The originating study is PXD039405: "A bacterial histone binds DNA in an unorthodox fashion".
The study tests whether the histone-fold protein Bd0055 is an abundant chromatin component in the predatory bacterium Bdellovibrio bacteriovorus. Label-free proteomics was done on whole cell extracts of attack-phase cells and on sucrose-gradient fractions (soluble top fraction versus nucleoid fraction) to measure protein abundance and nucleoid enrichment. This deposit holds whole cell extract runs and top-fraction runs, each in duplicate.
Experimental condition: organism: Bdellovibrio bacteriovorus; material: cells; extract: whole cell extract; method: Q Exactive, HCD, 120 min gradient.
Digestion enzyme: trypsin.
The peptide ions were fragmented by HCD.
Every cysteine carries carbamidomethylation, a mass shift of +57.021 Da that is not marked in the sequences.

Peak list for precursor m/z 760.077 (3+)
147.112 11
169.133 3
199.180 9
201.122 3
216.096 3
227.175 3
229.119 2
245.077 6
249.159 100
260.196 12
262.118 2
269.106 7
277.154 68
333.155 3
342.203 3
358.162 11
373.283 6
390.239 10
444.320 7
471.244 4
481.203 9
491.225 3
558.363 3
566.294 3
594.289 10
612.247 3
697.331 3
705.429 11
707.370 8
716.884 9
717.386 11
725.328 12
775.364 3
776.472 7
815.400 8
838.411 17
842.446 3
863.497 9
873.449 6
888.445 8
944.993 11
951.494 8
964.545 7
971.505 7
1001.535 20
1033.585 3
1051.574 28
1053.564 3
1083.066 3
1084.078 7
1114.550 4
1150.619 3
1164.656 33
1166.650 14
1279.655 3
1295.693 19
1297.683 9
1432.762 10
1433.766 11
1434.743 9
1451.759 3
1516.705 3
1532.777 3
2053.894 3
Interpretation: IYIIDEVHMLSTSAFNALLK - almost certain
Calculated mass: 2277.2079 Da
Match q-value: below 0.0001
Taxon: Bdellovibrio bacteriovorus
Order not shown by the fragments: D5-V7
Peak annotations:
mz,ion
147.112,y1
199.180,II-CO internal
201.122,LS internal
227.175,II internal
229.119,ID internal
245.077,DE internal
249.159,a2
260.196,y2
262.118,FN internal
269.106,HM internal
277.154,b2
333.155,AFN internal
342.203,IID internal
358.162,IDE internal
373.283,y3
390.239,b3
444.320,y4
471.244,IIDE internal
481.203,DEVH internal
558.363,y5
705.429,y6
716.884,y13^2
717.386,y13^2 M+1
776.472,y7
863.497,y8
888.445,y16^2
944.993,y17^2
964.545,y9
1001.535,y18^2
1051.574,y10
1083.066,y19^2
1114.550,b9
1164.656,y11
1295.693,y12
1432.762,y13
1433.766,y13 M+1